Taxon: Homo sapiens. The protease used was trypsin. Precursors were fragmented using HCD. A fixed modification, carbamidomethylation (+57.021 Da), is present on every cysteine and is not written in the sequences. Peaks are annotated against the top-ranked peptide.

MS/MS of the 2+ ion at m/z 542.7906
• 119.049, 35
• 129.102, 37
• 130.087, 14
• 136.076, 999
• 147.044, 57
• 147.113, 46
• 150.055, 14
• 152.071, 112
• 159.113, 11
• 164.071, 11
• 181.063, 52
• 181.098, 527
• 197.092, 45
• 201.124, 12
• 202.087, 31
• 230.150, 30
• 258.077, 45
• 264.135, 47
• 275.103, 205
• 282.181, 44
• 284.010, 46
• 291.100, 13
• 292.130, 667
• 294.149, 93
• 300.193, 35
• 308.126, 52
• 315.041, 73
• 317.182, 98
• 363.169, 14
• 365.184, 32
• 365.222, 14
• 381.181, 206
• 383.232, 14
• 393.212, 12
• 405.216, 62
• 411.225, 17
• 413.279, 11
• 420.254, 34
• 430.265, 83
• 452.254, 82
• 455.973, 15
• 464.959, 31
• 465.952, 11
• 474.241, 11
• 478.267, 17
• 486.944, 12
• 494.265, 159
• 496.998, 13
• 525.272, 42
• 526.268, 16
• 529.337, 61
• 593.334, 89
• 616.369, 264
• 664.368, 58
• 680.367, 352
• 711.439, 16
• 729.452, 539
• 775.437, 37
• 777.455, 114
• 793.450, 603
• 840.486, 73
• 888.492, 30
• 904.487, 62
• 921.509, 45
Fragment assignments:
m/z 129.102: y1-H2O
m/z 130.087: y1-NH3
m/z 136.076: immonium Y
m/z 147.113: y1
m/z 201.124: internal LS
m/z 230.150: y2-CH4SO
m/z 264.135: a2
m/z 275.103: b2-NH3
m/z 282.181: internal LSV-H2O
m/z 292.130: b2
m/z 294.149: y2
m/z 300.193: internal LSV
m/z 317.182: y3-CH4SO
m/z 363.169: y3-H2O
m/z 381.181: y3
m/z 405.216: b3
m/z 413.279: internal LSVL
m/z 430.265: y4-CH4SO
m/z 452.254: y8-H2O^2+
m/z 494.265: y4
m/z 529.337: y5-CH4SO
m/z 593.334: y5
m/z 616.369: y6-CH4SO
m/z 680.367: y6
m/z 729.452: y7-CH4SO
m/z 775.437: y7-H2O
m/z 793.450: y7
m/z 904.487: y8-NH3
m/z 921.509: y8
Candidates:
  YQLSVLSM(ox)K (prob. 99%)
Calculated monoisotopic mass: 1083.5634 Da
Taxon: Homo sapiens
Measured neutral mass: 1083.567 Da
Residues whose order the peaks leave open: none